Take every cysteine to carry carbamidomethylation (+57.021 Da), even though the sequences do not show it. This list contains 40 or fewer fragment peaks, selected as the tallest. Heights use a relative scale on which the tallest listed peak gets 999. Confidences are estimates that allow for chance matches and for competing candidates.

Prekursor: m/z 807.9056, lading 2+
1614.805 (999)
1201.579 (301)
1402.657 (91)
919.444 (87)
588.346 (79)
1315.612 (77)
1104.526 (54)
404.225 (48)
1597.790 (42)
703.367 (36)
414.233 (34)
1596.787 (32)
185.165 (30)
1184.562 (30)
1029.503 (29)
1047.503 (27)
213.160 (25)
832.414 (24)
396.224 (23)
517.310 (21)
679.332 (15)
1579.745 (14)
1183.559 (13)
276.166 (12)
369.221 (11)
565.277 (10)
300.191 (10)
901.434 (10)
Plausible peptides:
1. LVSNPGQSEDAIQTR (99%)
Modified residues: none
Error: -2.6 ppm
Explained intensity: 95%
Backbone bonds with an ion: 12 of 14
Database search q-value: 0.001
Precursor neutral mass: 1613.797 Da
Stretches of unproven order: L1-V2, T14-R15
Peak annotations:
1614.805 (999) parent
1201.579 (301) y11
1402.657 (91) y13
919.444 (87) y8
588.346 (79) y5
1315.612 (77) y12
1104.526 (54) y10
404.225 (48) y3
1597.790 (42) ?
703.367 (36) y6
414.233 (34) b4
1596.787 (32) ?
185.165 (30) a2
1184.562 (30) y11-NH3
1029.503 (29) y9-H2O
1047.503 (27) y9
213.160 (25) b2
832.414 (24) y7
396.224 (23) b4-H2O
517.310 (21) y4
679.332 (15) b7-NH3
1579.745 (14) ?
1183.559 (13) y11-H2O
276.166 (12) y2
369.221 (11) ?
565.277 (10) ?
300.191 (10) b3
901.434 (10) y8-H2O

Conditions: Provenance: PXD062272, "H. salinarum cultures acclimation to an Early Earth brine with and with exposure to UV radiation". Origin (species): Halobacterium salinarum NRC-1. Recorded for this sample: strain: NRC-1; material: cell envelope extract; extract: cell envelope proteins, tryptic digest. Digestion: trypsin. MS instrument: maXis.